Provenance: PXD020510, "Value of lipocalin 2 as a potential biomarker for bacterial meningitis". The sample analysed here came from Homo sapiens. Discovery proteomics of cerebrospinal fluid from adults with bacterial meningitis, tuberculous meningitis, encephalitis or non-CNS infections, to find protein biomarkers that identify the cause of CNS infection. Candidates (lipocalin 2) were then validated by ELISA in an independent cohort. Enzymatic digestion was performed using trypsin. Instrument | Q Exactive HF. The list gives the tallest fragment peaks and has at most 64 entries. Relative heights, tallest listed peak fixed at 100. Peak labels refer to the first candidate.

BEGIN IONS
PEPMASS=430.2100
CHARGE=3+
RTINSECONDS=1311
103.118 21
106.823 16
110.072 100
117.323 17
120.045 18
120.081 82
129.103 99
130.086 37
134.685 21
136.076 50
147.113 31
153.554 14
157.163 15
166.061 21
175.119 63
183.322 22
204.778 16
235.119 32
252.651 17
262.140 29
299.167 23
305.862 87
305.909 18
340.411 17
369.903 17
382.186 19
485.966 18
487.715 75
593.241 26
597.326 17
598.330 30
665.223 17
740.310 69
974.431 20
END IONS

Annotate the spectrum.
- 147.113: y(1)
- 262.140: y(2)
- 593.241: y(5)
- 740.310: y(6)
- 974.431: y(8)
- 487.715: y(8)(2+)
- 129.103: y(1)-H2O
- 130.086: y(1)-NH3
- 382.186: int PHF
- 110.072: imm(H)
- 120.081: imm(F)

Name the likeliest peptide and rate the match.
KSVPHFSDEDK
How sure: 0.99

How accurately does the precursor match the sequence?
Computed m/z 430.2105, giving -1.1 ppm error.